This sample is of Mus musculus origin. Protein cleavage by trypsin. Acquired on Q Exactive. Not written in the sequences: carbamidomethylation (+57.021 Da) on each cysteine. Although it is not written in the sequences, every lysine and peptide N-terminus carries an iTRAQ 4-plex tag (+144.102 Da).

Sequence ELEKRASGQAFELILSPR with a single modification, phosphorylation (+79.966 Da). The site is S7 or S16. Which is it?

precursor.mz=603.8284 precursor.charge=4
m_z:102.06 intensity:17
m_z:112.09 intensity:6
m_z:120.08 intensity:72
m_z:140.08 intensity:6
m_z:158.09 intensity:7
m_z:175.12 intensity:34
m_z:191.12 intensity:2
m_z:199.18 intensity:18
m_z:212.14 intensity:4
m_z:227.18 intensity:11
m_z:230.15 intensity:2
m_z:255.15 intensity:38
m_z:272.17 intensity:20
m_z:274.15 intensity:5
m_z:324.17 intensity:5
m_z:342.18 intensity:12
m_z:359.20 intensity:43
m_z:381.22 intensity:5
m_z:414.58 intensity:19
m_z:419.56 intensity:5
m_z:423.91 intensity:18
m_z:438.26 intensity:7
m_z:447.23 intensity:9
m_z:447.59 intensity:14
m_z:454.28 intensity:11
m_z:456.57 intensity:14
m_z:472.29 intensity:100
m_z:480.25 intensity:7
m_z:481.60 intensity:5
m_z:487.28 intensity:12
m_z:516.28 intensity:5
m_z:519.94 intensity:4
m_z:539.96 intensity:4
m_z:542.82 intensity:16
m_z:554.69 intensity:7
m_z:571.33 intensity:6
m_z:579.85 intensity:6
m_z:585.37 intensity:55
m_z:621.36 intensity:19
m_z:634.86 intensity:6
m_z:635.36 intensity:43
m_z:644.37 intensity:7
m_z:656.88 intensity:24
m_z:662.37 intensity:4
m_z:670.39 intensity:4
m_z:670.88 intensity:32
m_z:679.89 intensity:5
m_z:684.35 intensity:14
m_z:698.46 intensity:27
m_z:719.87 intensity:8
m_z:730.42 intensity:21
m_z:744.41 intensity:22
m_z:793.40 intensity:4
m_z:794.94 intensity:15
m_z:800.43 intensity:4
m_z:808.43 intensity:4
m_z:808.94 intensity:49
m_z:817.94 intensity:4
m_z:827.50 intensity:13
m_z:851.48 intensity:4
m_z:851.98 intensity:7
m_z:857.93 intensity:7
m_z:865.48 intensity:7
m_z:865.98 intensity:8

The signal assigned to y3 at 359.20, y4 at 472.29 and y5 at 585.37 is compatible with S7 and not with S16. The modification is assigned to S7: ELEKRAS[Phospho]GQAFELILSPR.

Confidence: high
Marked peaks:
- y4, 472.29
- immonium F, 120.08
- y5, 585.37
- b12-H3PO4²⁺, 808.94
- b9-H3PO4²⁺, 635.36
- y3, 359.20
- y2-NH3, 255.15
- y1, 175.12
- b10-H3PO4²⁺, 670.88
- y6, 698.46
- b11-H3PO4²⁺, 744.41
- y2, 272.17
- int. LI-CO, 199.18
- immonium E, 102.06
- b7-H3PO4²⁺, 542.82
- b9²⁺, 684.35
- b9³⁺, 456.57
- y7, 827.50
- y3-NH3, 342.18
- y4-H2O, 454.28
- int. LI, 227.18
- b10²⁺, 719.87
- b13-H3PO4²⁺ isotope, 865.98
- b12²⁺, 857.93
- y1-NH3, 158.09
- b10³⁺, 480.25
- b13-H3PO4²⁺, 865.48
- b8-H3PO4²⁺, 571.33
- immonium R-NH3, 112.09
- b3, 516.28
- b1, 274.15
- b11²⁺, 793.40